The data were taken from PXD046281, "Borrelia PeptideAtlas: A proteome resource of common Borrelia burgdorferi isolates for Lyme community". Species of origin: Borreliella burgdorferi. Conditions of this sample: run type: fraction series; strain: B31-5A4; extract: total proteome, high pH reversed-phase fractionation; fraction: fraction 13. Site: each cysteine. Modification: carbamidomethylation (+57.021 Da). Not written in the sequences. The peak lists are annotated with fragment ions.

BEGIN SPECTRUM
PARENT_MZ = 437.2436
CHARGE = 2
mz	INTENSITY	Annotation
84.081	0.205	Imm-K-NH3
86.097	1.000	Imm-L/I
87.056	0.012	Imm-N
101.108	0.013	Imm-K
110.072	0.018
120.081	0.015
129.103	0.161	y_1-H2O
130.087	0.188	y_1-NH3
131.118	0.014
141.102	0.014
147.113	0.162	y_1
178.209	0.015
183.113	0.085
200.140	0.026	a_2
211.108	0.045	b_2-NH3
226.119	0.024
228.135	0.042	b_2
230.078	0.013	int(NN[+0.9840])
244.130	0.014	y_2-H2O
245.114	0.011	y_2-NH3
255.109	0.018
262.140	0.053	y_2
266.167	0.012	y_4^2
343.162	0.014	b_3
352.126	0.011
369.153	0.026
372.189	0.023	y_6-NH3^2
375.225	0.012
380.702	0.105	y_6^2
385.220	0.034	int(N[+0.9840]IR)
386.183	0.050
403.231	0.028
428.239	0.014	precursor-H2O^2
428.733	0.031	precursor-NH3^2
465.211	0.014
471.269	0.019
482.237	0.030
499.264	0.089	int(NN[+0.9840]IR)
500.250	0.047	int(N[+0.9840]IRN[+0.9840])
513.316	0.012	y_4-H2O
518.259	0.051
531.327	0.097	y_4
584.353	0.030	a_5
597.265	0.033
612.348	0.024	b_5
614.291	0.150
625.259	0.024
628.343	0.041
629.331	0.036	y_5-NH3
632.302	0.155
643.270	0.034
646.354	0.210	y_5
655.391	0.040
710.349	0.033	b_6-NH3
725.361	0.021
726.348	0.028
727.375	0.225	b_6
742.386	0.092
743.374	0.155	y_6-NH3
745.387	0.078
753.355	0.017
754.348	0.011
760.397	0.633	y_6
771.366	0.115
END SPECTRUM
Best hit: LNN[+0.9840]IRN[+0.9840]K - likely or LNN[+0.9840]RIN[+0.9840]K - unlikely
Neutral mass: 872.473 Da